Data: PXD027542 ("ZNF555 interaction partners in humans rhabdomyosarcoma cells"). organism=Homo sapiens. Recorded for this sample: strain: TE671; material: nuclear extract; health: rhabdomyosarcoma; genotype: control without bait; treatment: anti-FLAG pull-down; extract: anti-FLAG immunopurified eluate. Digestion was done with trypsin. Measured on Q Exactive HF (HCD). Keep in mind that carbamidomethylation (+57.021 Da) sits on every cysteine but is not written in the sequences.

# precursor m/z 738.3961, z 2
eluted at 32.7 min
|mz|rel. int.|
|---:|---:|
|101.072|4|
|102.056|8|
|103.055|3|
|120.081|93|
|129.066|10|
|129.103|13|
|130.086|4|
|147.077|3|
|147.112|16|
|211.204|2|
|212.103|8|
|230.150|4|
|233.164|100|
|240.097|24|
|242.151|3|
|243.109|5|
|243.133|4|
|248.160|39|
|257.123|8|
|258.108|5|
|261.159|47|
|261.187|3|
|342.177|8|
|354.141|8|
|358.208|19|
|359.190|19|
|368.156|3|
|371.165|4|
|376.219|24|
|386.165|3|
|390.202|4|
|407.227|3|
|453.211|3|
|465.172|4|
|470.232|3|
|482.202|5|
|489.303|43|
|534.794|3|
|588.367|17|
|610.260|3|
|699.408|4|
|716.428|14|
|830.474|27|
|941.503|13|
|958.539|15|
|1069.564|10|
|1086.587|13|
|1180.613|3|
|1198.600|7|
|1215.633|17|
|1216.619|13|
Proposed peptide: FLEQQNQVLQTK - confident, 99%
Modifications: none | Mass error: -0.2 ppm | Intensity explained: 91% | Order not shown by the fragments: F1-L2
Matched peaks:
- 101.072: Q immonium
- 102.056: E immonium
- 120.081: F immonium
- 129.103: y1-H2O
- 130.086: y1-NH3
- 147.112: y1
- 230.150: y2-H2O
- 233.164: a2
- 240.097: internal EQ-H2O
- 242.151: internal LQ
- 243.109: internal QN
- 243.133: internal LE
- 248.160: y2
- 257.123: internal QQ
- 258.108: internal EQ
- 261.159: b2
- 342.177: internal NQV
- 358.208: y3-H2O
- 359.190: y3-NH3
- 368.156: internal EQQ-H2O
- 371.165: internal QQN
- 376.219: y3
- 386.165: internal EQQ
- 390.202: b3
- 407.227: y7-NH3^2
- 470.232: internal QNQV
- 489.303: y4
- 534.794: y9-H2O^2
- 588.367: y5
- 699.408: y6-NH3
- 716.428: y6
- 830.474: y7
- 941.503: y8-NH3
- 958.539: y8
- 1069.564: y9-NH3
- 1086.587: y9
- 1198.600: y10-NH3
- 1215.633: y10